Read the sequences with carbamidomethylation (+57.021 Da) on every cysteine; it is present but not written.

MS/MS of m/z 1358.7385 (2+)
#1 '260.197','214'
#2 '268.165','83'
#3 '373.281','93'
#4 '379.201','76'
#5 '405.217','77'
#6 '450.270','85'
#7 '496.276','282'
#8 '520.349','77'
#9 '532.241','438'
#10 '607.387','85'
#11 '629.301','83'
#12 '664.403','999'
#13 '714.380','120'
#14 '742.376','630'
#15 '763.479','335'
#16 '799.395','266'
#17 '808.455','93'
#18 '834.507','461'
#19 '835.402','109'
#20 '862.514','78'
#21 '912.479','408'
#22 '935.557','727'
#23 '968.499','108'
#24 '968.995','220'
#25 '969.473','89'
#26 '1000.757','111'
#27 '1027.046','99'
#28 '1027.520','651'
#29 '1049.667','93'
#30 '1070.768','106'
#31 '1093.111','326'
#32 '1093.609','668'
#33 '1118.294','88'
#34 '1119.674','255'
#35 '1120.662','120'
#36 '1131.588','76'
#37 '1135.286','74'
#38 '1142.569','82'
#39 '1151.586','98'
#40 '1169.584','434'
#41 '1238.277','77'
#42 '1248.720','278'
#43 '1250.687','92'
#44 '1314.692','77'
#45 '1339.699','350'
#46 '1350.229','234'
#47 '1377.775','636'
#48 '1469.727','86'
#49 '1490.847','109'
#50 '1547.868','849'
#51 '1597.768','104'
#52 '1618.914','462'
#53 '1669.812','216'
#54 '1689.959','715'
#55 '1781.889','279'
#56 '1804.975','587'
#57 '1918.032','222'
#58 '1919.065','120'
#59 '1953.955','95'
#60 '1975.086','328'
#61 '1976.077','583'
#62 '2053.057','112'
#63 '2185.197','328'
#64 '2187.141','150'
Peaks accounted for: y2 (260.197); internal PLG (268.165); y3 (373.281); internal PLGLD (496.276); y4 (520.349); b4 (532.241); y5 (607.387); b5 (629.301); y6 (664.403); a6 (714.380); b6 (742.376); y7 (763.479); b7 (799.395); y8 (834.507); b8 (912.479); y9 (935.557); b19-H2O 2+ (968.499); b19-NH3 2+ (968.995); b20 2+ (1027.046); b9 (1027.520); y22 2+ (1093.111); y22 2+ isotope (1093.609); y11 (1119.674); b11-H2O (1151.586); b11 (1169.584); y12 (1248.720); b13 (1339.699); p-NH3 2+ (1350.229); y13 (1377.775); y14 (1490.847); y15 (1547.868); b15 (1597.768); y16 (1618.914); y17 (1689.959); b17 (1781.889); y18 (1804.975); y19 (1918.032); b19 (1953.955); y20 (1975.086); y20 isotope (1976.077); b20 (2053.057); y22 (2185.197)
Putative peptide: (pyro)-QKYEPLGLDAAGIEEAITAVGSFILK
Certainty: 90%
Lower-ranked matches: none close
Monoisotopic mass: 2715.4371 Da; Organism: Homo sapiens; Observed mass: 2715.462 Da

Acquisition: Sample from Homo sapiens. The sample: strain: U2OS; treatment: hydroxyurea; time: 24 h; extract: His10-SUMO-2 conjugate purification (denaturing). Digested with trypsin. Precursors were fragmented using HCD.